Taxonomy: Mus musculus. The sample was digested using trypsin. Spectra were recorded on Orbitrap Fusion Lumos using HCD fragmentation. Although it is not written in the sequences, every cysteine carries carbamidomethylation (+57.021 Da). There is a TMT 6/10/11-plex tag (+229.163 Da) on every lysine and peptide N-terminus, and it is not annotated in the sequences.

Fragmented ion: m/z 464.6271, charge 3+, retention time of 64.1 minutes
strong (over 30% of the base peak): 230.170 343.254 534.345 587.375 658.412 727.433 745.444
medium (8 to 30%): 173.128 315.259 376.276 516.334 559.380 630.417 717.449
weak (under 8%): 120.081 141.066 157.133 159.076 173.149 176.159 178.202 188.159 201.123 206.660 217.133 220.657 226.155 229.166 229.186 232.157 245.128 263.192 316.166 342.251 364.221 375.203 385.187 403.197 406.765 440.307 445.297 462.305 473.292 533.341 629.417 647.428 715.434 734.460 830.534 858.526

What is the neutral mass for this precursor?
1390.859 Da = 3 × (m/z − 1.00728).

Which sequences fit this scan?
IPFASIASK (99%)

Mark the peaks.
y_1 = 376.276 | y_2(2+) = 232.157 | y_3 = 534.345 | y_4 = 647.428 | y_5 = 734.460 | b_1 = 343.254 | b_2 = 440.307 | b_3 = 587.375 | b_4 = 658.412 | b_5 = 745.444 | b_6 = 858.526 | y_2-H2O = 445.297 | y_3-H2O = 516.334 | y_4-H2O = 629.417 | b_5-H2O = 727.433 | a_1 = 315.259 | a_3 = 559.380 | a_4 = 630.417 | a_5 = 717.449 | a_6 = 830.534 | internal AS-H2O = 141.066 | internal AS = 159.076 | internal SI-CO = 173.128 | internal SI = 201.123 | internal PF-CO = 217.133 | internal PF = 245.128 | internal PFA = 316.166 | internal PFAS = 403.197 | immonium F = 120.081 | whole tag = 230.170

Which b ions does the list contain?
b1, b2, b3, b4, b5 and b6.

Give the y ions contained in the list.
y1, y2, y3, y4 and y5.

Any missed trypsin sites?
Missed cleavages: none.

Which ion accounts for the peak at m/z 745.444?
The ion b_5 accounts for m/z 745.444: the first 5 residues (IPFAS), charge 1+.